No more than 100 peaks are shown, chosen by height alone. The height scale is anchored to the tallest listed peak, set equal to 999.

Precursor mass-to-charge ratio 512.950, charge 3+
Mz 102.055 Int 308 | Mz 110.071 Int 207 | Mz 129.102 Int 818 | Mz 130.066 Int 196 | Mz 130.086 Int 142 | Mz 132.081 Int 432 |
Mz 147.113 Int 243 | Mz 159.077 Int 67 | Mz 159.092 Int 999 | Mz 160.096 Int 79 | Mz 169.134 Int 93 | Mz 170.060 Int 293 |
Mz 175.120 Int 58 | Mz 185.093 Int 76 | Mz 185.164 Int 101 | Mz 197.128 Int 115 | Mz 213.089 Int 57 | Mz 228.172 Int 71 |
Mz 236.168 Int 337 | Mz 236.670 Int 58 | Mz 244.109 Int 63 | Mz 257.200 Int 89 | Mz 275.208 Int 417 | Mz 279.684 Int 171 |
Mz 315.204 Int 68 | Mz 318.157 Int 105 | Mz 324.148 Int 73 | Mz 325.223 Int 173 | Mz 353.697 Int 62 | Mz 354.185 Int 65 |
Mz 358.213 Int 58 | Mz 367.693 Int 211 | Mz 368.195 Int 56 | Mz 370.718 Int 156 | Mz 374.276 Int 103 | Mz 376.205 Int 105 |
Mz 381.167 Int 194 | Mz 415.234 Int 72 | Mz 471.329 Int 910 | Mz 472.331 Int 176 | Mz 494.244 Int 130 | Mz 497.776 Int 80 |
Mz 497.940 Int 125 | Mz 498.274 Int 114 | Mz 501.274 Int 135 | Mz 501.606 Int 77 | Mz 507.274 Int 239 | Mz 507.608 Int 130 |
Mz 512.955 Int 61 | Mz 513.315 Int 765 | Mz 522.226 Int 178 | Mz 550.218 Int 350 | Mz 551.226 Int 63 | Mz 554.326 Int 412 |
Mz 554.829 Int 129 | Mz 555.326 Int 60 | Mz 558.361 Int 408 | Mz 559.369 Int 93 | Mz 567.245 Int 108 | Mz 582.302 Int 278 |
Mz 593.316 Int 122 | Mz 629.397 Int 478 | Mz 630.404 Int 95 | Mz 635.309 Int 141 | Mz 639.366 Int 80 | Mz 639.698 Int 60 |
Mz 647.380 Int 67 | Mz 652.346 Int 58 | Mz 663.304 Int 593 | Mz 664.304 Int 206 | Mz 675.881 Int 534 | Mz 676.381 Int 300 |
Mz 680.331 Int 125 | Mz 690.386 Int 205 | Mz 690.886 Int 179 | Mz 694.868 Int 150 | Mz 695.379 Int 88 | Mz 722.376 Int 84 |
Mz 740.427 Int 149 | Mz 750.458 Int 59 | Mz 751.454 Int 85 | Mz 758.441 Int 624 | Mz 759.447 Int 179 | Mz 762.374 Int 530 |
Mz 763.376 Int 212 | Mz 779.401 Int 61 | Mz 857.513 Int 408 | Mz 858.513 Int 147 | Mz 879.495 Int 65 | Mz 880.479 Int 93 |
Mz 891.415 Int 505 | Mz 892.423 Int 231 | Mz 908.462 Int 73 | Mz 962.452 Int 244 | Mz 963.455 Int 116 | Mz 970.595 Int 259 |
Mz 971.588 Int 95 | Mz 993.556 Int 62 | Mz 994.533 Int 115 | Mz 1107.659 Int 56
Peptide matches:
  WGWHLVEASPVKK: 75%
  WGWHIVEASPVKK: 20%
Peak identities for the leading candidate:
Imm-E 102.055
Imm-H 110.071
y1-H2O 129.102
y1-NH3 130.086
y1 147.113
int AS 159.077
Imm-W 159.092
Imm-W isotope 160.096
int PV-CO 169.134
int SP 185.093
int PV 197.128
int VK 228.172
y4^2+ 236.168
y4^2+ isotope 236.670
b2 244.109
y2-H2O 257.200
y2 275.208
y5^2+ 279.684
y6^2+ 315.204
int WH 324.148
int PVK 325.223
y7-H2O^2+ 370.718
y3 374.276
int GWH 381.167
y4 471.329
y4 isotope 472.331
precursor-NH3^3+ 507.274
precursor-NH3^3+ isotope 507.608
y10^2+ 554.326
y10^2+ isotope 554.829
y10^2+ 2nd isotope 555.326
y5 558.361
y5 isotope 559.369
b4 567.245
y6 629.397
y6 isotope 630.404
y12^2+ 675.881
y12^2+ isotope 676.381
b5 680.331
y7-H2O 740.427
y7 758.441
y7 isotope 759.447
b6 779.401
y8 857.513
y8 isotope 858.513
y9 970.595
y10 1107.659

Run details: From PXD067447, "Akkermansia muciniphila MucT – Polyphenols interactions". The sample was prepared from Akkermansia muciniphila ATCC BAA-835. Peptides were generated by digestion with trypsin. Instrument: Orbitrap Exploris 480; fragmentation: HCD.